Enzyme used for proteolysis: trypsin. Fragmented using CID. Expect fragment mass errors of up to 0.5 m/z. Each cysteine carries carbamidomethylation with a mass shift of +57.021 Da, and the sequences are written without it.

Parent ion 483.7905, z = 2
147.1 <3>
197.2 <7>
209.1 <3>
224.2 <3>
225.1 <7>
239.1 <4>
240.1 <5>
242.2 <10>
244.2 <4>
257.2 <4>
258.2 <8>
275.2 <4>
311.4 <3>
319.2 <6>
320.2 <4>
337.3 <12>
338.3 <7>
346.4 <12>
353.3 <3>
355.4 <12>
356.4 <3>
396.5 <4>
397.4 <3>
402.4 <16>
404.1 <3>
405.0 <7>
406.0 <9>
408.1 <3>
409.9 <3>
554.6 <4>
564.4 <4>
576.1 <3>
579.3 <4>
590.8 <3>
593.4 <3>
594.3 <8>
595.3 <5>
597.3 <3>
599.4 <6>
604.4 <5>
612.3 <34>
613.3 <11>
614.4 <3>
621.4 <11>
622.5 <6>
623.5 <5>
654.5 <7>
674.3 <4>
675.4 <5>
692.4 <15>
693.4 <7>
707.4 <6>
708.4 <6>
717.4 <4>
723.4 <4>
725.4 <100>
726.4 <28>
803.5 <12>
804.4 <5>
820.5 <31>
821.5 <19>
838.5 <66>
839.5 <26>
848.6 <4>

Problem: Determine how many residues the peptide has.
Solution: Its length is 8 residues.

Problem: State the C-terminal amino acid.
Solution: It is lysine (K).

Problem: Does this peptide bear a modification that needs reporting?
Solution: No, none to report.

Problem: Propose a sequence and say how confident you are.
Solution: KLIEHAQK
Certainty: 0.99
Also possible: none

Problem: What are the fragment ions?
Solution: 147.1 (y1 +K), 275.2 (y2 +Q), 346.4 (y3 +A), 612.3 (y5 +EH), 725.4 (y6 +I), 838.5 (y7 +L), 242.2 (b2 +KL), 355.4 (b3 +I), 621.4 (b5 +EH), 692.4 (b6 +A), 820.5 (b7 +Q), 257.2 (y2-H2O), 258.2 (y2-NH3), 594.3 (y5-H2O), 707.4 (y6-H2O), 224.2 (b2-H2O), 225.1 (b2-NH3), 337.3 (b3-H2O), 604.4 (b5-NH3), 675.4 (b6-NH3), 803.5 (b7-NH3), 593.4 (a5), 356.4 (b3 isotope), 613.3 (y5 isotope), 622.5 (b5 isotope), 693.4 (b6 isotope), 726.4 (y6 isotope), 804.4 (b7-NH3 isotope), 839.5 (y7 isotope)